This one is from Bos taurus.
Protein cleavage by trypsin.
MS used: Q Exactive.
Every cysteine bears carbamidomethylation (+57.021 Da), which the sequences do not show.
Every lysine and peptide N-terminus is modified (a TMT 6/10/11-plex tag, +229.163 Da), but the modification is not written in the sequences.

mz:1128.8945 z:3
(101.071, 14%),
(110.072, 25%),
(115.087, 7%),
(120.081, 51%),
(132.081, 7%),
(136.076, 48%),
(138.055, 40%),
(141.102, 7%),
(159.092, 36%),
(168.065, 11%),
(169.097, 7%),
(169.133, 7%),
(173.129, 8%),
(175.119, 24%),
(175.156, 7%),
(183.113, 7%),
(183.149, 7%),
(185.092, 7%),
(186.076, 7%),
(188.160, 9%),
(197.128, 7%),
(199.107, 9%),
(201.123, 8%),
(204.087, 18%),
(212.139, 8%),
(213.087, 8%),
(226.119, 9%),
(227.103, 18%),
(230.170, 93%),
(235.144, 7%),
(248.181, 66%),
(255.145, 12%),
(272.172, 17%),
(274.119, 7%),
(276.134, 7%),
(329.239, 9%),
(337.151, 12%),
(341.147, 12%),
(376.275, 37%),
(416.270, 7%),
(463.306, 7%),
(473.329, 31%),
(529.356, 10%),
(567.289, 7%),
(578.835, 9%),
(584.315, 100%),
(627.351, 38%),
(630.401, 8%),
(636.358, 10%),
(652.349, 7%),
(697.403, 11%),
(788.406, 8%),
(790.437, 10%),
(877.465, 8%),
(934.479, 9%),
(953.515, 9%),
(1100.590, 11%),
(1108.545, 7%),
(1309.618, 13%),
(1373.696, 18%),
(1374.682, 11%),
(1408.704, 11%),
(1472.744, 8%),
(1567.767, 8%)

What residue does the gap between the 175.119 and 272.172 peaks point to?
Difference 97.053, in line with proline (P) (residue mass 97.053).

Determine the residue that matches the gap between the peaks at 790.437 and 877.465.
The two peaks differ by 87.028; this matches serine (S), residue mass 87.032.

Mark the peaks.
175.119	y1
272.172	y2
584.315	y6
697.403	y7
953.515	y9
1100.590	y10
1373.696	y12
1472.744	y13
329.239	b1
416.270	b2
529.356	b3
630.401	b4
790.437	b5
877.465	b6
934.479	b7
1108.545	b9
1309.618	b11
1408.704	b12
255.145	y2-NH3
567.289	y6-NH3
141.102	int AP-CO
169.097	int AP
173.129	int SI-CO
183.113	int SI-H2O
201.123	int SI
274.119	int SW
276.134	int FQ
101.071	imm(Q)
120.081	imm(F)
136.076	imm(Y)
159.092	imm(W)
230.170	cleaved tag

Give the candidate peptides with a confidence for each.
{"VSITCSGSSSNVGLGNYVSWFQQIPGSAPR": "highly likely, 90%"}

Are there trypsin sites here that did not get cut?
It has none.

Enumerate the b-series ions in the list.
b1, b2, b3, b4, b5, b6, b7, b9, b11 and b12.

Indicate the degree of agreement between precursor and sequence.
Calc. m/z 1128.8997, error -4.6 ppm.

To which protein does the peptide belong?
Ig-like domain-containing protein (G5E604), residues 18 to 47.